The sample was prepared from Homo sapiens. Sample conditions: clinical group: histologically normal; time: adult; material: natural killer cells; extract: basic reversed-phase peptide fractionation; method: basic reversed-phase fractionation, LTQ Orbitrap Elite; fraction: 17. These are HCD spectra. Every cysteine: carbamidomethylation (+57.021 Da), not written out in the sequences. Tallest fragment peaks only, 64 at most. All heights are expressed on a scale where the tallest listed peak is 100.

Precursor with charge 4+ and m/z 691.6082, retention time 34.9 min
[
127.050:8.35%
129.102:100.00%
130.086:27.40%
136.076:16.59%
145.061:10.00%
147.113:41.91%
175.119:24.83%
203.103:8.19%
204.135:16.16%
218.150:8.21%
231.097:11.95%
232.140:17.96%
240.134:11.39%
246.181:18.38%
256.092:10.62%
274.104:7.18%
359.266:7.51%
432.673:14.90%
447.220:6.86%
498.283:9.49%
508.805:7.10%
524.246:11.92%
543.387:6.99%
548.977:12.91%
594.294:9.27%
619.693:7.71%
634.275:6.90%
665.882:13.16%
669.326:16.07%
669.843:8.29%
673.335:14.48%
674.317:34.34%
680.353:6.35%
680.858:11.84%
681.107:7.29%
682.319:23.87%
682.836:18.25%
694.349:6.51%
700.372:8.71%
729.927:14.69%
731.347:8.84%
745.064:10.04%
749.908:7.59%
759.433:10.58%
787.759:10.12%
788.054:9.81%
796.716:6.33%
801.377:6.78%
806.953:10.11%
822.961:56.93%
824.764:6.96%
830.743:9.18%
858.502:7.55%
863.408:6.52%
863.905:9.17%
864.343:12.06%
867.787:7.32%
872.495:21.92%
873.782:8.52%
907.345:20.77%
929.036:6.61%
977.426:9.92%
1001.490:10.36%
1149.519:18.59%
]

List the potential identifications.
(+43.01)-TEEKTCDLVGEKGKESEKELALVK (99%)

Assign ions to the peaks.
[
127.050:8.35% unassigned
129.102:100.00% y1-18
130.086:27.40% y1-17
136.076:16.59% unassigned
145.061:10.00% b1
147.113:41.91% y1
175.119:24.83% unassigned
203.103:8.19% unassigned
204.135:16.16% unassigned
218.150:8.21% unassigned
231.097:11.95% unassigned
232.140:17.96% unassigned
240.134:11.39% unassigned
246.181:18.38% y2
256.092:10.62% b2-18
274.104:7.18% b2
359.266:7.51% y3
432.673:14.90% unassigned
447.220:6.86% unassigned
498.283:9.49% unassigned
508.805:7.10% y9(2+)
524.246:11.92% unassigned
543.387:6.99% y5
548.977:12.91% y15(3+)
594.294:9.27% unassigned
619.693:7.71% y17(3+)
634.275:6.90% unassigned
665.882:13.16% y12(2+)
669.326:16.07% unassigned
669.843:8.29% unassigned
673.335:14.48% unassigned
674.317:34.34% unassigned
680.353:6.35% unassigned
680.858:11.84% unassigned
681.107:7.29% unassigned
682.319:23.87% unassigned
682.836:18.25% unassigned
694.349:6.51% unassigned
700.372:8.71% unassigned
729.927:14.69% y13(2+)
731.347:8.84% unassigned
745.064:10.04% y20(3+)
749.908:7.59% unassigned
759.433:10.58% unassigned
787.759:10.12% y21(3+)
788.054:9.81% unassigned
796.716:6.33% unassigned
801.377:6.78% b14-17(2+)
806.953:10.11% unassigned
822.961:56.93% y15(2+)
824.764:6.96% unassigned
830.743:9.18% unassigned
858.502:7.55% unassigned
863.408:6.52% unassigned
863.905:9.17% unassigned
864.343:12.06% unassigned
867.787:7.32% unassigned
872.495:21.92% y16(2+)
873.782:8.52% y23(3+)
907.345:20.77% b7
929.036:6.61% y17(2+)
977.426:9.92% unassigned
1001.490:10.36% unassigned
1149.519:18.59% unassigned
]